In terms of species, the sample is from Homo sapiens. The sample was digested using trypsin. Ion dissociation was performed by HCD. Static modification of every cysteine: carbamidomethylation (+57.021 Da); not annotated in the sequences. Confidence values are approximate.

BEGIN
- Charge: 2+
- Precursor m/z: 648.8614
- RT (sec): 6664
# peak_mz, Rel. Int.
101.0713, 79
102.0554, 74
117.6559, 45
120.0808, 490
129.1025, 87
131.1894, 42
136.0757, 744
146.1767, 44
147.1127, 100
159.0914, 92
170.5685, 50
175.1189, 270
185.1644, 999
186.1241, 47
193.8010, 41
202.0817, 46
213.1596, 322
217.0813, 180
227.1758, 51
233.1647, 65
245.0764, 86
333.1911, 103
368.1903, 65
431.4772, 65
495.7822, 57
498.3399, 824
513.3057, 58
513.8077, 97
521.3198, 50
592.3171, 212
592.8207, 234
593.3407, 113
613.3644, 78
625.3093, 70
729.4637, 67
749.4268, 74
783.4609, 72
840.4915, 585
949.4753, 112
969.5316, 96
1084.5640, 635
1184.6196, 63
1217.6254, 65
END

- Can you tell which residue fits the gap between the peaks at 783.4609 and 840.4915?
  The separation is 57.0306, consistent with glycine (G) at residue mass 57.0215.

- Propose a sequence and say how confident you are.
    IVN[+0.9840]EGGIDPLLR, secure

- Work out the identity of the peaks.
  immonium E at 102.06 | y1 at 175.12 | a2 at 185.16 | b2 at 213.16 | int N[+0.9840]E-CO at 217.08 | int LL at 227.18 | int N[+0.9840]E at 245.08 | y4 at 498.34 | y11(2+) at 592.32 | y11(2+) 13C at 592.82 | y5 at 613.36 | y7 at 783.46 | y8 at 840.49 | y9 at 969.53 | y10 at 1084.56

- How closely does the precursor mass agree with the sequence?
  Using the theoretical m/z of 648.8615, one obtains an error of -0.2 ppm.

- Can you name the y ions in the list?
  y1, y4, y5, y7, y8, y9, y10 and y11.

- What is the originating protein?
  Peroxidasin homolog (PXDN, Q92626), residues 1108 to 1119.

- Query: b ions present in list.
  b2.